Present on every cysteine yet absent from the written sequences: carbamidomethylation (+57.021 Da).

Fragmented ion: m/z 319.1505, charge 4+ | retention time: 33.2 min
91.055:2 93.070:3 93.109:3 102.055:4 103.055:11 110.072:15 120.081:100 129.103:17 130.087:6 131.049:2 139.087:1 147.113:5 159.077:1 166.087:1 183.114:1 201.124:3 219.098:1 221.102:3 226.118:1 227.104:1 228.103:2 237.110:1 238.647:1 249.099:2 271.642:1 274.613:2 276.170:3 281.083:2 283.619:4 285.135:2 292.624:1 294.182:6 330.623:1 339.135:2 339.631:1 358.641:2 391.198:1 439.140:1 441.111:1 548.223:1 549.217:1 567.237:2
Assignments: 147.113 y1+ +K; 294.182 y2+ +F; 292.624 y4++ +E[Cation:Al]H; 276.170 b2+ +FK; 391.198 b3+ +D; 129.103 y1-H2O+; 130.087 y1-NH3+; 283.619 y4-H2O++; 285.135 int. HF; 102.055 E immonium; 110.072 H immonium; 120.081 F immonium
Suggested sequence: FKDLGEEHFK and an aluminium ion in place of three protons (+23.958 Da), position not fixed by the fragments [60%]
Measured neutral mass: 1272.573 Da

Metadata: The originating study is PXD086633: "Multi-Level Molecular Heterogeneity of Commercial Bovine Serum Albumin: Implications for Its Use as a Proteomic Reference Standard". Material from Bos taurus was analysed. Recorded for this sample: material: commercial serum albumin preparation; commercial source: Merck-Sigma; extract: reduced, carbamidomethylated, trypsin digest. Proteins were proteolysed with trypsin. Instrument = Q Exactive; fragmentation = HCD.